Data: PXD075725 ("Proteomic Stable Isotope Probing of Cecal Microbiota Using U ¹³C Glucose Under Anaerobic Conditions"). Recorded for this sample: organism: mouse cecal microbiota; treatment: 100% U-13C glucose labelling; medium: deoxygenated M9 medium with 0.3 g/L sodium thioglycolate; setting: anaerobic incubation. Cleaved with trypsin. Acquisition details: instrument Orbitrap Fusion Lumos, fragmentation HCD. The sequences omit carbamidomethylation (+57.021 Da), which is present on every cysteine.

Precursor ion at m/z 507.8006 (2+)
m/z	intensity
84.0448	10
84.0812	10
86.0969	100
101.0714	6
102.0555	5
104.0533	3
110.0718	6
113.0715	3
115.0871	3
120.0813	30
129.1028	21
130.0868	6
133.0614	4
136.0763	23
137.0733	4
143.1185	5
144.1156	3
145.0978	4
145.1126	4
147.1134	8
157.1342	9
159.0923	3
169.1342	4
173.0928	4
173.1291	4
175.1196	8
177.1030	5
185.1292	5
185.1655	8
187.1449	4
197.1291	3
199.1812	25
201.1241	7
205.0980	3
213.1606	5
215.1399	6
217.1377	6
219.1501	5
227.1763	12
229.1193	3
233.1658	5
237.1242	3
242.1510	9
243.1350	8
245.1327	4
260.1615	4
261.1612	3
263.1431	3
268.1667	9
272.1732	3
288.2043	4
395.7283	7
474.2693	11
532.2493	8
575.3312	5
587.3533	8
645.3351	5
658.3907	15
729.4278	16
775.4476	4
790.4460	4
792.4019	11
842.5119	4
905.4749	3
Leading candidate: ATIAALGELR
Confidence: 99%
Chemical formula: C44H79N13O14 | Error: -0.3 ppm | Bond coverage: 7 of 9 | Precursor neutral mass: 1013.587 Da
What each peak is:
| m/z | ion |
|---|---|
| 84.04 | imm E-H2O |
| 86.10 | imm L/I |
| 102.06 | imm E |
| 145.10 | a2 |
| 173.09 | b2 |
| 175.12 | y1 |
| 242.15 | internal-ALG |
| 268.17 | b3-H2O |
| 288.20 | y2 |
| 474.27 | y4 |
| 587.35 | y5 |
| 658.39 | y6 |
| 729.43 | y7 |
| 842.51 | y8 |